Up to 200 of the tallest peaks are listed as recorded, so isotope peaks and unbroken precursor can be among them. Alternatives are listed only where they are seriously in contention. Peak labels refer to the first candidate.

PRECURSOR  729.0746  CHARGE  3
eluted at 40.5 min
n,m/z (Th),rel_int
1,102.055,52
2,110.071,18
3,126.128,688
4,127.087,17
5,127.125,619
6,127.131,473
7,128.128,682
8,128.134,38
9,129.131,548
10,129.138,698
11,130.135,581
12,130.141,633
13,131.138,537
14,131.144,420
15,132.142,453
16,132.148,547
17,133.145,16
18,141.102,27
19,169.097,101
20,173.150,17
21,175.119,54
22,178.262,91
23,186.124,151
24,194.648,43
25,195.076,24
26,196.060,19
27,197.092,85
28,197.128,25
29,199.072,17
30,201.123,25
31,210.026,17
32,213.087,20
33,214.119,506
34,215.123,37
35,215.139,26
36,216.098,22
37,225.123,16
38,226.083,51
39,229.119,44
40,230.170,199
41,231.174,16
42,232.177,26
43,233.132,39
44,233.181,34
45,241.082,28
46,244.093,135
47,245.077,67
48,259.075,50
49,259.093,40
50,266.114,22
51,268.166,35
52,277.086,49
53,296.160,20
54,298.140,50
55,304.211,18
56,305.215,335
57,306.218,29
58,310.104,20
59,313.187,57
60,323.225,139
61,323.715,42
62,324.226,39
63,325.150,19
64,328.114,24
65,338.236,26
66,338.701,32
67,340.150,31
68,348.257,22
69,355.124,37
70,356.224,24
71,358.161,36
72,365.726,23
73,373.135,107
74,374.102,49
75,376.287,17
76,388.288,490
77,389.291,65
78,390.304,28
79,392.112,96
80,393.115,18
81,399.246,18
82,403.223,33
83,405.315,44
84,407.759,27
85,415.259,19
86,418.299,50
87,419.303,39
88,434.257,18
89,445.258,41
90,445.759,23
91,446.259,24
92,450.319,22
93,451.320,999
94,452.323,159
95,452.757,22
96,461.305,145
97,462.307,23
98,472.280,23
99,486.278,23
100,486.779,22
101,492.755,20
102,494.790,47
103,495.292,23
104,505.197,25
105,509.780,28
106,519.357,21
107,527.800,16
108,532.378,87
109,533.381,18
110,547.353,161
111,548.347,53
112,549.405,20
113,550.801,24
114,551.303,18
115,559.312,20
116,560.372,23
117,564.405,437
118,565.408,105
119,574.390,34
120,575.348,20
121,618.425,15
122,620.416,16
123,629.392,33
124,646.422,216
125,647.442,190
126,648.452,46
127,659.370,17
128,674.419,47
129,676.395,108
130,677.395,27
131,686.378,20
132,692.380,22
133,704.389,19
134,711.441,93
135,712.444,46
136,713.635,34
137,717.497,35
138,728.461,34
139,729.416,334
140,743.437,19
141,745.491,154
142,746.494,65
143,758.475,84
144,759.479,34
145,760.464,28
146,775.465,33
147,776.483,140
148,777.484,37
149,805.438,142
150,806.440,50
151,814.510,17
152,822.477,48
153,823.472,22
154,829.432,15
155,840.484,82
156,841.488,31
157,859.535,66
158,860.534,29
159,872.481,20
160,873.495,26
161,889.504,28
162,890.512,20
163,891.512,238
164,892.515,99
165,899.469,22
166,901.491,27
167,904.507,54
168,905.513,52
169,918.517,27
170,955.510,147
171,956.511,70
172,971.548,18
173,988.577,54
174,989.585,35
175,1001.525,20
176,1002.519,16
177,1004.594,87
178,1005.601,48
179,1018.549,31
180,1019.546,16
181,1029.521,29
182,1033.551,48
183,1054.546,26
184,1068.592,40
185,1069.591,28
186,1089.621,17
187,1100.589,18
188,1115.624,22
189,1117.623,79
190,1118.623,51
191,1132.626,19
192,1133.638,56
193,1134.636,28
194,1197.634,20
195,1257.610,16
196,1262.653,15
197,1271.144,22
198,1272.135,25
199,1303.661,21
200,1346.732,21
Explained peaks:
y1 +K[TMTpro]: 451.320
y2 +I: 564.405
y3 +M[Oxidation]: 711.441
y3++: 356.224
y4 +E: 840.484
y5 +D: 955.510
y6 +I: 1068.592
y7 +E: 1197.634
b2 +VN: 214.119
b3 +V: 313.187
b4 +K[TMTpro]: 745.491
b5 +N: 859.535
b6 +E: 988.577
b6++: 494.790
b7 +E: 1117.623
b7++: 559.312
y3-CH4SO: 647.442
y3-CH4SO++: 324.226
y4-CH4SO: 776.483
y4-H2O: 822.477
y5-CH4SO: 891.512
y6-CH4SO: 1004.594
y7-CH4SO: 1133.638
b2-NH3: 197.092
b3-NH3: 296.160
b6-NH3: 971.548
b6-NH3++: 486.278
b7-NH3: 1100.589
b7-NH3++: 550.801
a2: 186.124
a4: 717.497
a7: 1089.621
internal-EID-H2O: 340.150
internal-NEE-H2O: 355.124
internal-EID: 358.161
internal-NEE: 373.135
internal-DEM[Oxidation]-H2O: 374.102
internal-DEM[Oxidation]: 392.112
internal-IDEM[Oxidation]: 505.197
internal-NVK[TMTpro]: 646.422
internal-K[TMTpro]NE: 676.395
internal-NVK[TMTpro]N: 760.464
internal-VK[TMTpro]NE: 775.465
internal-K[TMTpro]NEE: 805.438
E immonium: 102.055
whole tag: 305.215
tag reporter: 126.128
tag reporter: 127.125
tag reporter: 127.131
tag reporter: 128.128
tag reporter: 128.134
tag reporter: 129.131
tag reporter: 129.138
tag reporter: 130.135
tag reporter: 130.141
tag reporter: 131.138
tag reporter: 131.144
tag reporter: 132.142
tag reporter: 132.148
tag reporter: 133.145
b2 isotope: 215.123
whole tag isotope: 306.218
internal-DEM[Oxidation] isotope: 393.115
y1 isotope: 452.323
b6-NH3++ isotope: 486.779
b6++ isotope: 495.292
b7-NH3++ isotope: 551.303
y2 isotope: 565.408
internal-K[TMTpro]NE isotope: 677.395
y3 isotope: 712.444
b4 isotope: 746.494
y4-CH4SO isotope: 777.484
internal-K[TMTpro]NEE isotope: 806.440
y4 isotope: 841.488
b5 isotope: 860.534
y5-CH4SO isotope: 892.515
y5 isotope: 956.511
b6 isotope: 989.585
y6-CH4SO isotope: 1005.601
y6 isotope: 1069.591
b7 isotope: 1118.623
y7-CH4SO isotope: 1134.636
Plausible peptides: {"VNVK[TMTpro]NEEIDEM[Oxidation]IK[TMTpro]": 0.99}
Error: +2.9 ppm; Backbone bonds with an ion: 11 of 12; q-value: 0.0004; From protein: Myosin regulatory light chain 2, ventricular/cardiac muscle isoform (Myl2, P51667); Residues: 59-71; Neutral mass: 2184.202 Da; Residues the ladder does not order: V1-N2

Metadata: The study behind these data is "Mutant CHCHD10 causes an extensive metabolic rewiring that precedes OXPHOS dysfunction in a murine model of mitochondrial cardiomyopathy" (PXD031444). The biological material was derived from Mus musculus. Recorded for this sample: material: heart. Cleaved with trypsin. Note that the data were acquired on Orbitrap Fusion Lumos with HCD fragmentation.